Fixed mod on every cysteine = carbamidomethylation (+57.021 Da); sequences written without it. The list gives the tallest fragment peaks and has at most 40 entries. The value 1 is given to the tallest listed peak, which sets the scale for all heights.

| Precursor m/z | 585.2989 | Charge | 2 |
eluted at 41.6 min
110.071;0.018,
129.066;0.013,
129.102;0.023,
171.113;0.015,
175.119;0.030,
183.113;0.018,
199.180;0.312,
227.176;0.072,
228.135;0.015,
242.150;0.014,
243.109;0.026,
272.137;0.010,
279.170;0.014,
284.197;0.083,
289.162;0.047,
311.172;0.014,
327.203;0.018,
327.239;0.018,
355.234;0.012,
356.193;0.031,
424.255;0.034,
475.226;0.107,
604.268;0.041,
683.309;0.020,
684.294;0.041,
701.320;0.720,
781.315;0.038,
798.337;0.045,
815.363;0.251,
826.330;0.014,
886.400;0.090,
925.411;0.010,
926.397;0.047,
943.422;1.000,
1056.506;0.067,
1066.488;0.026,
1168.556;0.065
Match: LIGANPEGENR
Confidence: 99%
Mods: none
Theoretical neutral mass: 1168.5836 Da
Mass error: -0.3 ppm
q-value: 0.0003
Measured neutral mass: 1168.583 Da
Order not shown by the fragments: G8-E9
Fragment matches: 175.119 = y1 +R; 289.162 = y2 +N; 475.226 = y4 +GE; 604.268 = y5 +E; 701.320 = y6 +P; 815.363 = y7 +N; 886.400 = y8 +A; 943.422 = y9 +G; 1056.506 = y10 +I; 227.176 = b2 +LI; 284.197 = b3 +G; 355.234 = b4 +A; 272.137 = y2-NH3; 683.309 = y6-H2O; 684.294 = y6-NH3; 798.337 = y7-NH3; 925.411 = y9-H2O; 926.397 = y9-NH3; 199.180 = a2; 327.239 = a4; 129.066 = internal GA; 171.113 = internal IG; 242.150 = internal IGA; 243.109 = internal GAN; 356.193 = internal IGAN

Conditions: Protein digestion was performed with trypsin. Acquisition was done on Orbitrap Exploris 480.